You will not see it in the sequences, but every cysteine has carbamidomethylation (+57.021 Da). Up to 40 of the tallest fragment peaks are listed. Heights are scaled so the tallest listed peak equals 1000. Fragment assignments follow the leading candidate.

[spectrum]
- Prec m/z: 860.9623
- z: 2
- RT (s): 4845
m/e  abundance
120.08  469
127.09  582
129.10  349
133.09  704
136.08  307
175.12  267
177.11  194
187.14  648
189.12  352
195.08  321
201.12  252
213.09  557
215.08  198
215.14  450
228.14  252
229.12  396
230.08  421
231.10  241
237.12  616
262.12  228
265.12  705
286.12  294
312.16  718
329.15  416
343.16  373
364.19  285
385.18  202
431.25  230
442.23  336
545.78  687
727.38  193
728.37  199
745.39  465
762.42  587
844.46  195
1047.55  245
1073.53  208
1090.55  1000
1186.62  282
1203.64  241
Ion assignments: y2 (189.12), b2 (265.12), b3 (364.19), b6 (762.42), b7^2+ (431.25), b9 (1090.55), b9^2+ (545.78), b10 (1203.64), b6-17 (745.39), b7-17 (844.46), b9-17 (1073.53), a2 (237.12), internal TI-28 (187.14), internal DL-28 (201.12), internal TI (215.14), internal NI (228.14), internal DL (229.12), internal ND (230.08), internal VND (329.15), internal NDL (343.16), internal IVND (442.23), Imm-Y (136.08)
Interpretation: TYVK[Carbamyl]NIVNDLVETIG 0.80
Measured neutral mass: 1719.910 Da

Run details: This one is from Candidatus Nitrospira inopinata. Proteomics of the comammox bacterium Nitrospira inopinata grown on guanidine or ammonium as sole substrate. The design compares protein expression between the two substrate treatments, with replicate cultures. Digestion was done with trypsin. Mass spectrometer Q Exactive HF, fragmentation HCD.